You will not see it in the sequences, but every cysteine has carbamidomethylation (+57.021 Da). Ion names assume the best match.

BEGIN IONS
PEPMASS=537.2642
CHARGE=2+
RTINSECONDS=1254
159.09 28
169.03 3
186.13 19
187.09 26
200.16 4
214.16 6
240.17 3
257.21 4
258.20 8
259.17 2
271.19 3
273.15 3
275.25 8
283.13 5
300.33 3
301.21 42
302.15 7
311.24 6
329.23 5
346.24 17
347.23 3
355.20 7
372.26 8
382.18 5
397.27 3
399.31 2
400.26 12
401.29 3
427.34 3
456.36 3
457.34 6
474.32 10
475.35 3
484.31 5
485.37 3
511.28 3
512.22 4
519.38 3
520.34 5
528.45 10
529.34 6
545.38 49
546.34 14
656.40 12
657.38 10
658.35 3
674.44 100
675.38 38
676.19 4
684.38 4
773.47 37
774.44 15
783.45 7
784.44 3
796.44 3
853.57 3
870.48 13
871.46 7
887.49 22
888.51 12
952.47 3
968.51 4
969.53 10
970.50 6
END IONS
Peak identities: 275.25 y2 +QK, 346.24 y3 +A, 474.32 y4 +Q, 545.38 y5 +A, 674.44 y6 +E, 773.47 y7 +V, 887.49 y8 +N, 187.09 b2 +DA, 301.21 b3 +N, 400.26 b4 +V, 257.21 y2-H2O, 258.20 y2-NH3, 456.36 y4-H2O, 457.34 y4-NH3, 656.40 y6-H2O, 870.48 y8-NH3, 169.03 b2-H2O, 283.13 b3-H2O, 382.18 b4-H2O, 511.28 b5-H2O, 512.22 b5-NH3, 159.09 a2, 273.15 a3, 372.26 a4, 528.45 p-H2O^2+, 401.29 b4 iso1, 475.35 y4 iso1, 546.34 y5 iso1, 675.38 y6 iso1, 774.44 y7 iso1, 871.46 y8-NH3 iso1, 888.51 y8 iso1
Candidate sequences:
1) DANVEAQAQK (0.99)
Formula: C43H72N14O18 | Theoretical neutral mass: 1072.5149 Da | Mass error: -1.0 ppm | Explained intensity: 77% | Bond coverage: 7 of 9 | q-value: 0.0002 | Measured neutral mass: 1072.514 Da | Residues whose order the peaks leave open: D1-A2, Q9-K10

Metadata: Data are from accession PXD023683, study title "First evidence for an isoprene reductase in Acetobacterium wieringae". Protein digestion was performed with trypsin. The mass spectrometer used was Orbitrap Fusion Lumos, with HCD as the fragmentation method. Fragment tolerance: 0.5 m/z.